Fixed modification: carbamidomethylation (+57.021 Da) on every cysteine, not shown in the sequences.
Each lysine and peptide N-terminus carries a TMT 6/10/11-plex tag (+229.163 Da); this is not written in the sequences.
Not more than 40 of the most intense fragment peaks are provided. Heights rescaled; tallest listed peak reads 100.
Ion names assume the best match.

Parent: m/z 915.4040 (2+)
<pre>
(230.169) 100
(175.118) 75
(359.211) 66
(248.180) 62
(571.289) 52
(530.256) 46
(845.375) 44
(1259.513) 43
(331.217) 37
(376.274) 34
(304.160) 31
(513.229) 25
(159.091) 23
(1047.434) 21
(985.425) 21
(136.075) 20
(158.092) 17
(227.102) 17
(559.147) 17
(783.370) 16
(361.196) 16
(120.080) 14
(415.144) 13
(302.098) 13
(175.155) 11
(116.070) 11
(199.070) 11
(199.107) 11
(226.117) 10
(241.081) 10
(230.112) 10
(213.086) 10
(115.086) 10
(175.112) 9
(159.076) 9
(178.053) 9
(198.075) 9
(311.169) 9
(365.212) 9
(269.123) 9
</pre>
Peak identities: {"y1 +R": 175.118, "y2 +E": 304.160, "y4 +PE": 530.256, "y6 +WE": 845.375, "y8 +SD": 1047.434, "y10 +PD": 1259.513, "b1 +E": 359.211, "b3 +PD": 571.289, "b5 +PD": 783.370, "b7 +SD": 985.425, "y1-NH3": 158.092, "y4-NH3": 513.229, "a1": 331.217, "internal EP-CO": 199.107, "internal PD": 213.086, "internal EP": 227.102, "internal DPDS": 415.144, "Imm-W": 159.091, "cleaved tag": 230.169}
Best hit: EPDPDSDWEPEER
Probability: 0.99
Alternatives: none
Molecular formula: C75[13C]4H113N18[15N]O31
Precursor mass error: -1.1 ppm
Matched intensity: 68%
Backbone bonds with an ion: 7 of 12
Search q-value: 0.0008
Protein match: Neugrin (NGRN, Q9NPE2)
Measured neutral mass: 1828.793 Da
Stretches of unproven order: P2-D3, P4-D5, S6-D7, W8-E9, P10-E11

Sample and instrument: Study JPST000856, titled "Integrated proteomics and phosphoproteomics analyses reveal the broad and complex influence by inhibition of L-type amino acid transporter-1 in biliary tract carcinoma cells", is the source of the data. The origin of the sample is Homo sapiens. Sample details: strain: KKU-213; material: biliary tract cancer cells; extract: whole proteome. Proteins were digested with trypsin. Measured on Q Exactive.